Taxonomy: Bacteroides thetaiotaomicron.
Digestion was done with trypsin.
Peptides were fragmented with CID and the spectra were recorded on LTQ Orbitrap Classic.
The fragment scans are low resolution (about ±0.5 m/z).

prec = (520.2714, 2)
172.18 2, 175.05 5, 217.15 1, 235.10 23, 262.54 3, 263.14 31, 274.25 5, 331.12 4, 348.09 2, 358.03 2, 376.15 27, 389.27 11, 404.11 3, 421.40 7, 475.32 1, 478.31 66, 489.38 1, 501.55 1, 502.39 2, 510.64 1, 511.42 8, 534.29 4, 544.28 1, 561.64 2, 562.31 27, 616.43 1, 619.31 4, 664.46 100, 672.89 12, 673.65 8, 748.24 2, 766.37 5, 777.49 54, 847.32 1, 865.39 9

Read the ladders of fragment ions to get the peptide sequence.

With a charge of 2+, the precursor at m/z 520.2714 amounts to 1038.528 Da as a neutral molecule.

y ions, from the C-terminus, starting at water plus a proton (19.018):
y1 175.05: +156.03 = R
y2 274.25: +99.20 = V
y3 421.40: +147.15 = F
y4 478.31: +56.91 = G
y5 664.46: +186.15 = W
y6 777.49: +113.03 = L/I
Intact peptide (MH+) less the final y ion: 262.05 = a mass that would fit D + F, or D + M(+15.99), or M + M, or V + Y

b ladder from the N-terminus, baseline proton = 1.007:
b2 263.14: +262.13 = a mass that would fit D + F, or D + M(+15.99), or M + M, or V + Y
b3 376.15: +113.01 = L/I
b4 562.31: +186.16 = W
b5 619.31: +57.00 = G
b6 766.37: +147.06 = F
b7 865.39: +99.02 = V
Between the last b ion and the whole peptide (MH+ - H2O): 156.13 = R

Reading, N- to C-terminus: [gap 262.13]LWGFVR (unresolved stretches are given as masses). L stands for leucine or isoleucine, which have the same mass.

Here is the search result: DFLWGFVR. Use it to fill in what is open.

DF weighs 262.095, for the gap of 262.13.
The peptide's calculated mass is 1038.529 Da.

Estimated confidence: 0.99
Peak assignments: y1 175.05, y2 274.25, y3 421.40, y4 478.31, y5 664.46, y6 777.49, y6^2+ 389.27, b2 263.14, b3 376.15, b4 562.31, b5 619.31, b6 766.37, b7 865.39, b4-H2O 544.28, a2 235.10, a3 348.09, a4 534.29, p-H2O^2+ 511.42